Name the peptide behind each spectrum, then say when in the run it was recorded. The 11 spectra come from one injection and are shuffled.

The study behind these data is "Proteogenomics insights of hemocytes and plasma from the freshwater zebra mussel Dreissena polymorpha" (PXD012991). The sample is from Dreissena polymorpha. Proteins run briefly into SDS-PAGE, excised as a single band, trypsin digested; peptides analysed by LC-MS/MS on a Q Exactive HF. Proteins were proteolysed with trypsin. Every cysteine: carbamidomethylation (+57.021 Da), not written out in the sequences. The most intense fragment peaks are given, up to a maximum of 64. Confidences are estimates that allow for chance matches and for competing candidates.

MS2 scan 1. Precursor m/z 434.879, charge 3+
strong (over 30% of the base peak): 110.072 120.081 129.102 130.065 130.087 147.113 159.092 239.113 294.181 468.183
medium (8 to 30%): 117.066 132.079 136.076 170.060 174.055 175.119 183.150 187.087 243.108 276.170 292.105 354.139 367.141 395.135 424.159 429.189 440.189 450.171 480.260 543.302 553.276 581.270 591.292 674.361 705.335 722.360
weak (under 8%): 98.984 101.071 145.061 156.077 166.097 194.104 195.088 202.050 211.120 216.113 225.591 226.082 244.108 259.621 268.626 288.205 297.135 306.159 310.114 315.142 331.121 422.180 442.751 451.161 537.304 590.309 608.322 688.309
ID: HTDNLNQWFK
Assignment confidence: almost certain
Assignments: 147.113 -> y1 | 294.181 -> y2 | 480.260 -> y3 | 608.322 -> y4 | 722.360 -> y5 | 239.113 -> b2 | 354.139 -> b3 | 468.183 -> b4 | 581.270 -> b5 | 129.102 -> y1-H2O | 130.087 -> y1-NH3 | 276.170 -> y2-H2O | 590.309 -> y4-H2O | 591.292 -> y4-NH3 | 705.335 -> y5-NH3 | 450.171 -> b4-H2O | 451.161 -> b4-NH3 | 225.591 -> b4-H2O^2 | 226.082 -> b4-NH3^2 | 211.120 -> a2 | 440.189 -> a4 | 553.276 -> a5 | 243.108 -> internal-NQ | 315.142 -> internal-QW | 331.121 -> internal-TDN | 429.189 -> internal-NQW | 101.071 -> Q immonium | 110.072 -> H immonium | 120.081 -> F immonium | 159.092 -> W immonium
RT (min): 49.0

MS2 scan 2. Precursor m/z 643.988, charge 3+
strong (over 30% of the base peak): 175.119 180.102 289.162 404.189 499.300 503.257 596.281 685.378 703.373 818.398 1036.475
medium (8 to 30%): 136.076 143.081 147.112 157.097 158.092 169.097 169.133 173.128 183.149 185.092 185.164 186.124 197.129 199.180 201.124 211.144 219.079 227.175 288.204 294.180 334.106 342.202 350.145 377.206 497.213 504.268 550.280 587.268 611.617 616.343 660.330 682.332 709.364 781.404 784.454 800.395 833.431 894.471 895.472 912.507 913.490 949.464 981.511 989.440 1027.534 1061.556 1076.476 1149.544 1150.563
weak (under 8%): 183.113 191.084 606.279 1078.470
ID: GKPDHFVISMDSIVDGGR
Assignment confidence: almost certain
Assignments: 175.119 -> y1 | 289.162 -> y3 | 404.189 -> y4 | 503.257 -> y5 | 616.343 -> y6 | 703.373 -> y7 | 818.398 -> y8 | 1036.475 -> y10 | 1149.544 -> y11 | 186.124 -> b2 | 682.332 -> b6 | 781.404 -> b7 | 894.471 -> b8 | 981.511 -> b9 | 158.092 -> y1-NH3 | 800.395 -> y8-H2O | 169.097 -> b2-NH3 | 173.128 -> internal-IS-CO | 183.113 -> internal-IS-H2O | 191.084 -> internal-SM-CO | 201.124 -> internal-IS | 219.079 -> internal-SM | 334.106 -> internal-SMD | 350.145 -> internal-PDH | 497.213 -> internal-PDHF | 596.281 -> internal-PDHFV | 709.364 -> internal-PDHFVI | 895.472 -> b8 M+1
Apparently also in the isolation window: LM[Oxidation]DQVWPNLR/2 at m/z 644.33, with 288.204 -> y2 | 499.300 -> y4 | 685.378 -> y5 | 912.507 -> y7 | 1027.534 -> y8
RT (min): 61.0

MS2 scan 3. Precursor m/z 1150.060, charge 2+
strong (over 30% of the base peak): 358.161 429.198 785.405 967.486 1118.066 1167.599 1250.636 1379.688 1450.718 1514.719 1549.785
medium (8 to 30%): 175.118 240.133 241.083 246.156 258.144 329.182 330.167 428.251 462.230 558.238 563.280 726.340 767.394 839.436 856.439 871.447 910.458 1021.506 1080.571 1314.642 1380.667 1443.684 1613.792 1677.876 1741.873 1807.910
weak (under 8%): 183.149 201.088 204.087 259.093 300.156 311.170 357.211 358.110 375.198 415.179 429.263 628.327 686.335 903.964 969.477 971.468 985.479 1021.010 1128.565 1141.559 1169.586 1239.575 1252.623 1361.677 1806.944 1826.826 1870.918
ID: [Acetyl]-TDVAEKVAEM[Oxidation]SLGALYTSEAR
Assignment confidence: almost certain
Assignments: 175.118 -> y1 | 246.156 -> y2 | 375.198 -> y3 | 462.230 -> y4 | 563.280 -> y5 | 726.340 -> y6 | 839.436 -> y7 | 910.458 -> y8 | 967.486 -> y9 | 1080.571 -> y10 | 1167.599 -> y11 | 1314.642 -> y12 | 1443.684 -> y13 | 1514.719 -> y14 | 1613.792 -> y15 | 1741.873 -> y16 | 871.447 -> y16^2 | 1870.918 -> y17 | 971.468 -> y18^2 | 1021.010 -> y19^2 | 259.093 -> b2 | 358.161 -> b3 | 429.198 -> b4 | 558.238 -> b5 | 686.335 -> b6 | 785.405 -> b7 | 856.439 -> b8 | 985.479 -> b9 | 1250.636 -> y12-CH4SO | 1379.688 -> y13-CH4SO | 1450.718 -> y14-CH4SO | 1549.785 -> y15-CH4SO | 1677.876 -> y16-CH4SO | 241.083 -> b2-H2O | 767.394 -> b7-H2O | 330.167 -> a3 | 1118.066 -> parent-CH4SO^2 | 1141.559 -> parent-NH3^2 | 201.088 -> internal-AE | 240.133 -> internal-EK-H2O | 258.144 -> internal-EK | 300.156 -> internal-VAE | 311.170 -> internal-AEK-H2O | 329.182 -> internal-AEK | 357.211 -> internal-EKV | 428.251 -> internal-VAEK | 1021.506 -> y19^2 M+1
RT (min): 84.7

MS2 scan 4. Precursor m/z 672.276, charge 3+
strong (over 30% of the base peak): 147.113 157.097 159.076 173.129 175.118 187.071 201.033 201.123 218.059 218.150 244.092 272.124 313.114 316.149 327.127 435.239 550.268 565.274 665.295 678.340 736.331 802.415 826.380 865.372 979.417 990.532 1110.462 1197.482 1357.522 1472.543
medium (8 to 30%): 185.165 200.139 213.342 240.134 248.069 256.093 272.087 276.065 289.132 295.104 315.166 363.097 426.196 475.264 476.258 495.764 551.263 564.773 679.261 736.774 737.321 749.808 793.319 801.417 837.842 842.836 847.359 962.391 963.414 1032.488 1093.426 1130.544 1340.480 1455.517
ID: VGDASLDCSMNEADDCKK
Assignment confidence: almost certain
Assignments: 147.113 -> y1 | 435.239 -> y3 | 550.268 -> y4 | 665.295 -> y5 | 736.331 -> y6 | 865.372 -> y7 | 979.417 -> y8 | 1110.462 -> y9 | 1197.482 -> y10 | 1357.522 -> y11 | 679.261 -> y11^2 | 1472.543 -> y12 | 736.774 -> y12^2 | 793.319 -> y13^2 | 157.097 -> b2 | 272.124 -> b3 | 847.359 -> y7-H2O | 962.391 -> y8-NH3 | 1093.426 -> y9-NH3 | 1340.480 -> y11-NH3 | 1455.517 -> y12-NH3 | 159.076 -> internal-AS | 173.129 -> internal-SL-CO | 187.071 -> internal-DA | 201.123 -> internal-SL | 244.092 -> internal-NE | 248.069 -> internal-CS | 276.065 -> internal-DC | 289.132 -> internal-CK | 316.149 -> internal-SLD | 363.097 -> internal-DCS
RT (min): 33.1

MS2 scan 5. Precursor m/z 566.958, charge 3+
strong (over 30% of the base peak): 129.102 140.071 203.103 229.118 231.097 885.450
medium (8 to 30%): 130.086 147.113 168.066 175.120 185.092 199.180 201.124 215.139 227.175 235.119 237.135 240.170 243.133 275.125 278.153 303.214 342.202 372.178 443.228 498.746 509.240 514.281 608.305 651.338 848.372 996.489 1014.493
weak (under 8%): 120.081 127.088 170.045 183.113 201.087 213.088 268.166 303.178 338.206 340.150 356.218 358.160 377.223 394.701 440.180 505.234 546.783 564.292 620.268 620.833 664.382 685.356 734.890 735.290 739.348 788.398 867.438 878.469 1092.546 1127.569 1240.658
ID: TEVELLEPHHHVMK
Assignment confidence: almost certain
Assignments: 147.113 -> y1 | 278.153 -> y2 | 377.223 -> y3 | 514.281 -> y4 | 651.338 -> y5 | 788.398 -> y6 | 394.701 -> y6^2 | 885.450 -> y7 | 443.228 -> y7^2 | 1014.493 -> y8 | 1127.569 -> y9 | 564.292 -> y9^2 | 1240.658 -> y10 | 620.833 -> y10^2 | 685.356 -> y11^2 | 734.890 -> y12^2 | 231.097 -> b2 | 129.102 -> y1-H2O | 130.086 -> y1-NH3 | 996.489 -> y8-H2O | 498.746 -> y8-H2O^2 | 213.088 -> b2-H2O | 203.103 -> a2 | 199.180 -> internal-LL-CO | 201.124 -> internal-EV-CO | 215.139 -> internal-EL-CO | 227.175 -> internal-LL | 229.118 -> internal-EV | 235.119 -> internal-PH | 237.135 -> internal-HV | 243.133 -> internal-EL | 275.125 -> internal-HH | 338.206 -> internal-ELL-H2O | 340.150 -> internal-EVE-H2O | 342.202 -> internal-VEL | 356.218 -> internal-ELL | 358.160 -> internal-EVE | 372.178 -> internal-PHH | 505.234 -> internal-HHVM | 509.240 -> internal-PHHH | 608.305 -> internal-PHHHV | 739.348 -> internal-PHHHVM
RT (min): 31.8

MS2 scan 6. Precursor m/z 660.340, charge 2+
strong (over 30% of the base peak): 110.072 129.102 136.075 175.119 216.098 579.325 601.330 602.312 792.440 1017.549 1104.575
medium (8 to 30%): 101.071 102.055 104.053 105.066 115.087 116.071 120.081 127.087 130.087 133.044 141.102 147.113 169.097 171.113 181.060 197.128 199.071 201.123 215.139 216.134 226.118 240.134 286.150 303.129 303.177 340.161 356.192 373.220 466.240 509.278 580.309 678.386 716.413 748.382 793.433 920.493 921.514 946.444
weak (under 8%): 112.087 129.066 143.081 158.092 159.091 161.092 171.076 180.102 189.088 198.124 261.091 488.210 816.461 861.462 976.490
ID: SQSPQNVLYGAR
Assignment confidence: almost certain
Assignments: 175.119 -> y1 | 303.177 -> y3 | 466.240 -> y4 | 579.325 -> y5 | 792.440 -> y7 | 920.493 -> y8 | 1017.549 -> y9 | 509.278 -> y9^2 | 1104.575 -> y10 | 216.098 -> b2 | 303.129 -> b3 | 158.092 -> y1-NH3 | 286.150 -> y3-NH3 | 199.071 -> b2-NH3 | 340.161 -> internal-PQN | 101.071 -> Q immonium | 112.087 -> R-NH3 immonium | 136.075 -> Y immonium
RT (min): 41.0

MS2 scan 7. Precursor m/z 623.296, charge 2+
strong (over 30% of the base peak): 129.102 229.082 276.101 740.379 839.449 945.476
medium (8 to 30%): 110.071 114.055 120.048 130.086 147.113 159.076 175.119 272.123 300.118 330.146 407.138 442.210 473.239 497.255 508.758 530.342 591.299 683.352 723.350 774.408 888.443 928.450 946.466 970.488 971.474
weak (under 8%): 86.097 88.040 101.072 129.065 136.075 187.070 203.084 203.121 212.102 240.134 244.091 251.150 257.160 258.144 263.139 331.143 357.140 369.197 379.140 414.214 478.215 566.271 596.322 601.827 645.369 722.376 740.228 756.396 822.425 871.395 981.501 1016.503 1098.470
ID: AGM[Oxidation]MVGSVQGHR
Assignment confidence: almost certain
Assignments: 175.119 -> y1 | 369.197 -> y3 | 497.255 -> y4 | 596.322 -> y5 | 683.352 -> y6 | 740.379 -> y7 | 839.449 -> y8 | 970.488 -> y9 | 129.065 -> b2 | 276.101 -> b3 | 407.138 -> b4 | 722.376 -> y7-H2O | 723.350 -> y7-NH3 | 822.425 -> y8-NH3 | 212.102 -> b3-CH4SO | 442.210 -> b5-CH4SO | 101.072 -> a2 | 110.071 -> H immonium
RT (min): 18.4

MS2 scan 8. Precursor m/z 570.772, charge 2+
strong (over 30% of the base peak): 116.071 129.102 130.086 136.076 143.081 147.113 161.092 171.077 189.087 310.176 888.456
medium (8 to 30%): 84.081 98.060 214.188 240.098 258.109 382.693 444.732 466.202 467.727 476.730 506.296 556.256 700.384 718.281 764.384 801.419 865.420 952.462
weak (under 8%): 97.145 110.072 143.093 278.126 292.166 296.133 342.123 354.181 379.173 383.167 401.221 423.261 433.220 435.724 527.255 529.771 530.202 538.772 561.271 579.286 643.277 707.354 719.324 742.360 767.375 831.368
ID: STSTGHM[Oxidation]IYK
Assignment confidence: almost certain
Assignments: 147.113 -> y1 | 310.176 -> y2 | 423.261 -> y3 | 707.354 -> y5 | 354.181 -> y5^2 | 764.384 -> y6 | 382.693 -> y6^2 | 865.420 -> y7 | 433.220 -> y7^2 | 952.462 -> y8 | 476.730 -> y8^2 | 527.255 -> y9^2 | 189.087 -> b2 | 718.281 -> b7 | 831.368 -> b8 | 129.102 -> y1-H2O | 130.086 -> y1-NH3 | 292.166 -> y2-H2O | 506.296 -> y4-CH4SO | 888.456 -> y8-CH4SO | 444.732 -> y8-CH4SO^2 | 467.727 -> y8-H2O^2 | 171.077 -> b2-H2O | 258.109 -> b3-H2O | 161.092 -> a2 | 538.772 -> parent-CH4SO^2 | 278.126 -> internal-TGH-H2O | 296.133 -> internal-TGH | 342.123 -> internal-GHM[Oxidation] | 383.167 -> internal-STGH | 84.081 -> K-NH3 immonium | 110.072 -> H immonium | 136.076 -> Y immonium
RT (min): 13.2

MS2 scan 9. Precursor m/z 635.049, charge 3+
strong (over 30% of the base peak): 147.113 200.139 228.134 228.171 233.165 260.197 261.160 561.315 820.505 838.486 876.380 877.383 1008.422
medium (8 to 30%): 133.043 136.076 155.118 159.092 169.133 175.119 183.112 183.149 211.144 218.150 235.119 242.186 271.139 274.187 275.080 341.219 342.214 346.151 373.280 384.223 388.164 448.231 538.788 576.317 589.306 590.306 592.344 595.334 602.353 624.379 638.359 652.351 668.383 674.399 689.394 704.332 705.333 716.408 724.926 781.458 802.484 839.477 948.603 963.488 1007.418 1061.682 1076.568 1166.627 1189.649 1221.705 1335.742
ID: VKNILNCIKPVNHIIK
Assignment confidence: almost certain
Assignments: 147.113 -> y1 | 260.197 -> y2 | 373.280 -> y3 | 624.379 -> y5 | 820.505 -> y7 | 948.603 -> y8 | 1061.682 -> y9 | 1221.705 -> y10 | 1335.742 -> y11 | 668.383 -> y11^2 | 724.926 -> y12^2 | 781.458 -> y13^2 | 838.486 -> y14^2 | 228.171 -> b2 | 342.214 -> b3 | 242.186 -> y2-H2O | 716.408 -> y12-NH3^2 | 211.144 -> b2-NH3 | 341.219 -> internal-NIL | 388.164 -> internal-LNC | 448.231 -> internal-PVNH | 561.315 -> internal-PVNHI | 674.399 -> internal-PVNHII | 133.043 -> C(cam) immonium
RT (min): 44.9

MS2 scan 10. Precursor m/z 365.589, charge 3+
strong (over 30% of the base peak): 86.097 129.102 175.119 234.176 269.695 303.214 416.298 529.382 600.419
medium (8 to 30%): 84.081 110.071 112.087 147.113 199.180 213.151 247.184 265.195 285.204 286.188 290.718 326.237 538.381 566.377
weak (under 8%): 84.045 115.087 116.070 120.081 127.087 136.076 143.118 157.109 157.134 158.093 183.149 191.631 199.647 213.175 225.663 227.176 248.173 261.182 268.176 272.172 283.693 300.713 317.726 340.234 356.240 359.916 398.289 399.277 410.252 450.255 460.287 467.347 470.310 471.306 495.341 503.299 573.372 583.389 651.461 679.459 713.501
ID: RKPLALIKR
Assignment confidence: almost certain
Assignments: 175.119 -> y1 | 303.214 -> y2 | 416.298 -> y3 | 529.382 -> y4 | 265.195 -> y4^2 | 600.419 -> y5 | 300.713 -> y5^2 | 713.501 -> y6 | 285.204 -> b2 | 191.631 -> b3^2 | 495.341 -> b4 | 248.173 -> b4^2 | 566.377 -> b5 | 283.693 -> b5^2 | 679.459 -> b6 | 340.234 -> b6^2 | 157.109 -> y1-H2O | 158.093 -> y1-NH3 | 286.188 -> y2-NH3 | 398.289 -> y3-H2O | 583.389 -> y5-NH3 | 268.176 -> b2-NH3 | 467.347 -> a4 | 538.381 -> a5 | 359.916 -> parent-NH3^3 | 199.180 -> internal-LI-CO | 227.176 -> internal-LI | 84.081 -> K-NH3 immonium | 86.097 -> L/I immonium | 112.087 -> R-NH3 immonium
RT (min): 17.7

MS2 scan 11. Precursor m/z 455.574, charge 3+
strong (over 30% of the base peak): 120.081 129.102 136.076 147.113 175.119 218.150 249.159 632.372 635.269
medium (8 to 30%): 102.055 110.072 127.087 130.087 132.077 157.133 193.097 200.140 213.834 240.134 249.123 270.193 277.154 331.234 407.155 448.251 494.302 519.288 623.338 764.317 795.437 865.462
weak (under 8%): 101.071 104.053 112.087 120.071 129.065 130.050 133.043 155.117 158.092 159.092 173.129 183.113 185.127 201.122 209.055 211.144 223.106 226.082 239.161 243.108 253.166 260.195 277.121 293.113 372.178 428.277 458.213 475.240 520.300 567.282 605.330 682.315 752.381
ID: NQEKLEEYIAK
Assignment confidence: almost certain
Assignments: 147.113 -> y1 | 218.150 -> y2 | 331.234 -> y3 | 494.302 -> y4 | 623.338 -> y5 | 752.381 -> y6 | 865.462 -> y7 | 243.108 -> b2 | 129.102 -> y1-H2O | 130.087 -> y1-NH3 | 200.140 -> y2-H2O | 201.122 -> y2-NH3 | 605.330 -> y5-H2O | 226.082 -> b2-NH3 | 372.178 -> internal-LEE | 101.071 -> Q immonium | 102.055 -> E immonium | 136.076 -> Y immonium
RT (min): 36.9